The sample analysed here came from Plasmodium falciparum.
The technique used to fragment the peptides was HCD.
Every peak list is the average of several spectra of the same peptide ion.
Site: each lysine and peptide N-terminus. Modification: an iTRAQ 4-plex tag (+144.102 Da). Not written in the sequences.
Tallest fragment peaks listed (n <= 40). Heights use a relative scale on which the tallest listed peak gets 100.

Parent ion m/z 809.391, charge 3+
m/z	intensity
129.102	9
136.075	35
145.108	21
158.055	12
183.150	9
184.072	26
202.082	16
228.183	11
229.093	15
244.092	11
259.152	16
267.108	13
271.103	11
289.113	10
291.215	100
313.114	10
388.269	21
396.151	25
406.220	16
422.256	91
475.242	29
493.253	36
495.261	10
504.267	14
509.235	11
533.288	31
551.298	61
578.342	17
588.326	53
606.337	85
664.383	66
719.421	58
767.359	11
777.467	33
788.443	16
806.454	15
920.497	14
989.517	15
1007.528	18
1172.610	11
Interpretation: NFSLISNSMTS(+79.97)NELLEMK
Confidence in the match: toss-up
Other candidates: NFSLISNSMT(+79.97)SNELLEMK [long shot]
From protein: Multidrug resistance protein 1 (PF3D7_0523000, Q7K6A5)
Species: Plasmodium falciparum
Annotation for the first candidate: y1 at 291.215; y2 at 422.256; b4 at 606.337; y4 at 664.383; y3 at 551.298; b5 at 719.421; b4-18 at 588.326; b3 at 493.253; y5 at 777.467; y3-18 at 533.288; b3-18 at 475.242; int SN-18 at 184.072; intact tag at 145.108; b8 at 1007.528; a4 at 578.342; int SN at 202.082; b6-18 at 788.443; b2 at 406.220; b1 at 259.152; b6 at 806.454; b8-18 at 989.517; b7 at 920.497; int SNS-18 at 271.103; int NE at 244.092; int SNS at 289.113